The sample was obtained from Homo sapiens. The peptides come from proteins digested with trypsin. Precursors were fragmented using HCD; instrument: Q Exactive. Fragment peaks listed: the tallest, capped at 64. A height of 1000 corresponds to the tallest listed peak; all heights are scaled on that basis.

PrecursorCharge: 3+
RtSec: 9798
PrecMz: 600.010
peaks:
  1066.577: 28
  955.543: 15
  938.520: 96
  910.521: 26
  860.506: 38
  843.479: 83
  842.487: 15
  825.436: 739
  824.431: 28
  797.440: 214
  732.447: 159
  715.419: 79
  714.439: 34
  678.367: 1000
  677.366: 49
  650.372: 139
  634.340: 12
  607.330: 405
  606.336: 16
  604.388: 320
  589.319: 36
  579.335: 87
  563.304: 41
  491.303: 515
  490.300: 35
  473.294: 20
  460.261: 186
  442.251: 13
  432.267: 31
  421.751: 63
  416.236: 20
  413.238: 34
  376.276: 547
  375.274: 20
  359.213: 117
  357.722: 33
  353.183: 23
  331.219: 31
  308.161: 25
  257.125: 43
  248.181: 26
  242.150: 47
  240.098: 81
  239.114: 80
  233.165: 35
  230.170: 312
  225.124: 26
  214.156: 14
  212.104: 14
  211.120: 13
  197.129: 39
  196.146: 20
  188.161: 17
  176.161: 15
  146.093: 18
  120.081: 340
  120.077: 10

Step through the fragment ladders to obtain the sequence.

The precursor ion (m/z 600.010, charge 3+) has a neutral mass of 1797.008 Da.

y-ion ladder, read starting at the C-terminus, from H2O plus a proton (19.018):
y1 376.276: +357.258 = K(+229.16)
y2 491.303: +115.027 = D
y3 604.388: +113.085 = L/I
y4 732.447: +128.059 = Q
y5 860.506: +128.059 = Q
Spacing between the final y ion and MH+: 937.51 = a stretch that the mass alone does not identify

Here is the b series, read from the N-terminus and starting from a proton (1.007):
b1 359.213: +358.206 = E with the terminal +229.16
b2 460.261: +101.048 = T
b3 607.330: +147.069 = F
b4 678.367: +71.037 = A
b5 825.436: +147.069 = F
b6 938.520: +113.084 = L/I
b7 1066.577: +128.057 = Q

Matched to [TMT6plex]-ETFAFIQQLDK[TMT6plex], 1797.008 Da calc. These steps cannot tell L from I.

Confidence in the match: confident, 99%
Assignments:
- y1, 376.28
- y2, 491.30
- y3, 604.39
- y4, 732.45
- y5, 860.51
- b1, 359.21
- b2, 460.26
- b3, 607.33
- b4, 678.37
- b5, 825.44
- b6, 938.52
- b7, 1066.58
- y2-H2O, 473.29
- y4-H2O, 714.44
- y4-NH3, 715.42
- y4-H2O²⁺, 357.72
- y5-H2O, 842.49
- y5-NH3, 843.48
- y5-H2O²⁺, 421.75
- b2-H2O, 442.25
- b3-H2O, 589.32
- a1, 331.22
- a2, 432.27
- a3, 579.34
- a4, 650.37
- a5, 797.44
- a6, 910.52
- internal-IQ-CO, 214.16
- internal-IQ, 242.15
- internal-QQ, 257.13
- Imm-F, 120.08
- whole tag, 230.17